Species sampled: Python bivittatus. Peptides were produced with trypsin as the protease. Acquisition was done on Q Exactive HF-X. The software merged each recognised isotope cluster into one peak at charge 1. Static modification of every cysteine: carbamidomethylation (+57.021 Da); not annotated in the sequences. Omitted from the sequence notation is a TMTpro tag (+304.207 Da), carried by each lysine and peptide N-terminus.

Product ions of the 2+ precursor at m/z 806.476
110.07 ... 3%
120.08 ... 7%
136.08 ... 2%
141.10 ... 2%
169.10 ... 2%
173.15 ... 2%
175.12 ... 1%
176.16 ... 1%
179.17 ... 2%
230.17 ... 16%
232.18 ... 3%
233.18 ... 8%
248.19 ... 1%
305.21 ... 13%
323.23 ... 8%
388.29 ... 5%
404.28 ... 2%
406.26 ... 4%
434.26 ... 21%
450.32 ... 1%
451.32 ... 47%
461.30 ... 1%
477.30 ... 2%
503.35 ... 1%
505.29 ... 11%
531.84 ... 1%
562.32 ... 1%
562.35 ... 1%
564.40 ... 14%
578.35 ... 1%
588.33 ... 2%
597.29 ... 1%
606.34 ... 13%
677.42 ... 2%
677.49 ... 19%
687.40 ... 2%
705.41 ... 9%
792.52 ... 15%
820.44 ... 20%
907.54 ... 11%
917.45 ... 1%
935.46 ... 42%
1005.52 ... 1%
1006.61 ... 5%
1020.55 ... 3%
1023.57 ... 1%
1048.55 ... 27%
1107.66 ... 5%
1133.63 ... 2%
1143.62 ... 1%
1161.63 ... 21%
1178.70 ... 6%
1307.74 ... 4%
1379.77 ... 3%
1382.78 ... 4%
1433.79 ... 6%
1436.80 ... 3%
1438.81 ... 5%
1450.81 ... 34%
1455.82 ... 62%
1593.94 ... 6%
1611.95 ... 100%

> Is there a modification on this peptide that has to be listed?
No.

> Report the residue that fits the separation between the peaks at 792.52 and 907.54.
Observed difference: 115.02. Matching residue: aspartate (D). Residue mass: 115.03.

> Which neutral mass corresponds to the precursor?
1610.937 Da = 2 × (m/z − 1.00728).

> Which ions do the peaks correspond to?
{"451.32": "y1 +K", "564.40": "y2 +I", "677.49": "y3 +L", "792.52": "y4 +D", "907.54": "y5 +D", "1006.61": "y6 +V", "1107.66": "y7 +T", "1178.70": "y8 +A", "434.26": "b1 +E", "505.29": "b2 +A", "606.34": "b3 +T", "705.41": "b4 +V", "820.44": "b5 +D", "935.46": "b6 +D", "1048.55": "b7 +L", "1161.63": "b8 +I", "588.33": "b3-H2O", "687.40": "b4-H2O", "917.45": "b6-H2O", "1143.62": "b8-H2O", "406.26": "a1", "477.30": "a2", "578.35": "a3", "1020.55": "a7", "1133.63": "a8", "1611.95": "p", "305.21": "intact tag"}

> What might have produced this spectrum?
1. EATVDDLIK (confident, 99%)

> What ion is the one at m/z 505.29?
The ion at m/z 505.29 is b2, corresponding to the first 2 residues (EA), charge 1+.

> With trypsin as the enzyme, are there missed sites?
It has none.

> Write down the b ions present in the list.
b1, b2, b3, b4, b5, b6, b7 and b8.

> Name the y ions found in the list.
y1, y2, y3, y4, y5, y6, y7 and y8.